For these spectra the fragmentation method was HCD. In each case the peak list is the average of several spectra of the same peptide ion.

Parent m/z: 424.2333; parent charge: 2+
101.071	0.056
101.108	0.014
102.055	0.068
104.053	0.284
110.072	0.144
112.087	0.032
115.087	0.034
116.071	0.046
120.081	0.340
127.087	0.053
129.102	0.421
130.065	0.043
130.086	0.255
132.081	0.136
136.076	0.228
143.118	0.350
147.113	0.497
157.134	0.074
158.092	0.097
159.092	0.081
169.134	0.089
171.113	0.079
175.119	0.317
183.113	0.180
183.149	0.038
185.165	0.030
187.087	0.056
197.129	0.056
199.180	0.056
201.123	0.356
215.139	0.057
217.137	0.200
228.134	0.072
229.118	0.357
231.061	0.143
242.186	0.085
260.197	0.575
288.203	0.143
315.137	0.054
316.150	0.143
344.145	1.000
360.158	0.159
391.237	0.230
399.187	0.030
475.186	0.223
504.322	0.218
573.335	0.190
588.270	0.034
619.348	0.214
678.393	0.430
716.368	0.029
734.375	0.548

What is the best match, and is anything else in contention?
IDDLMLK [very strong, 99%]

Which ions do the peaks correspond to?
101.108  immonium K
104.053  immonium M
129.102  y1-H2O
130.086  y1-NH3
147.113  y1
201.123  a2
229.118  b2
231.061  int. DD
242.186  y2-H2O
260.197  y2
316.150  a3
344.145  b3
360.158  int. DLM
391.237  y3
475.186  int. DDLM
504.322  y4
588.270  b5
619.348  y5
716.368  y6-H2O
734.375  y6

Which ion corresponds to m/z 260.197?
At m/z 260.197: y2, corresponding to the last 2 residues (LK), charge 1+.

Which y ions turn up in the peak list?
y1, y2, y3, y4, y5 and y6.

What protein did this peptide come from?
Fe(3+) dicitrate transport protein FecA (fecA, P13036), residues 313 to 319.

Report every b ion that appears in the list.
b2, b3 and b5.